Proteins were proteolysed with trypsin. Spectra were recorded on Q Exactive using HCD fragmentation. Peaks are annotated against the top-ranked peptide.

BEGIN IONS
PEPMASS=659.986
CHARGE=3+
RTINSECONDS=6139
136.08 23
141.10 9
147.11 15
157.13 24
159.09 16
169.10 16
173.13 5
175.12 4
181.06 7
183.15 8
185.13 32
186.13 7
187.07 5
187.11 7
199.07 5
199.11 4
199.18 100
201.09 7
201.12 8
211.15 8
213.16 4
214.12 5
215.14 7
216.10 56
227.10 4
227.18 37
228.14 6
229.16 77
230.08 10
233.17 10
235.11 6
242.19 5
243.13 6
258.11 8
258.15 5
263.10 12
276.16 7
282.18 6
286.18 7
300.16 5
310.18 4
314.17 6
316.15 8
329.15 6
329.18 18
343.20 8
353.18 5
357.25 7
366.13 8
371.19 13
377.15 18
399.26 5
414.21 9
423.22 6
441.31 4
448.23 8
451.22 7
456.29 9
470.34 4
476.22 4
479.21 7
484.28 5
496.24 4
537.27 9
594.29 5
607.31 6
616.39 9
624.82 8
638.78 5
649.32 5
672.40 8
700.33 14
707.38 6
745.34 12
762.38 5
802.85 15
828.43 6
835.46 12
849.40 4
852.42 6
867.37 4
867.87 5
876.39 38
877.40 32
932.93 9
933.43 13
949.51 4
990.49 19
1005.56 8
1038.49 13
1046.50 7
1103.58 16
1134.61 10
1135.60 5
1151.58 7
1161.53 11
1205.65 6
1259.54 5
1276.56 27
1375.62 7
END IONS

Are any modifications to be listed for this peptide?
No modification to report.

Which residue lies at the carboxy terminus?
It is lysine (K).

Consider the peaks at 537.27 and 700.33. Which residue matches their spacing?
The distance between the peaks is 163.06, which fits the residue mass of tyrosine (Y), 163.06.

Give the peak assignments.
199.18 a(2)+
876.39 y(14)++
227.18 b(2)+
1276.56 y(10)+
136.08 imm. Y
377.15 FDN internal
802.85 y(13)++
147.11 y(1)+
700.33 y(5)+
933.43 y(15)++ isotope
745.34 y(12)++
1161.53 y(9)+
932.93 y(15)++
537.27 y(4)+
1046.50 y(8)+
276.16 y(2)+
1375.62 y(11)+
423.22 y(3)+
828.43 y(6)+
329.15 DNV internal
258.15 y(2)-H2O+
867.87 y(14)-NH3++
638.78 y(10)++
476.22 FDNV internal
867.37 y(14)-H2O++

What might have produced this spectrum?
ILFDNVDDSMKYNFEK (99%)

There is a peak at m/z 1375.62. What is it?
m/z 1375.62: y(11)+, the last 11 residues (VDDSMKYNFEK), charge 1+.

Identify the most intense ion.
m/z 199.18 is assigned as a(2)+, that is, the first 2 residues (IL), charge 1+, minus CO.

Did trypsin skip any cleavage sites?
The number of missed sites is 1: after K11.

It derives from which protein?
Metalloendopeptidase (NEMVEDRAFT_v1g109423, A7S8W2), residues 85 to 100.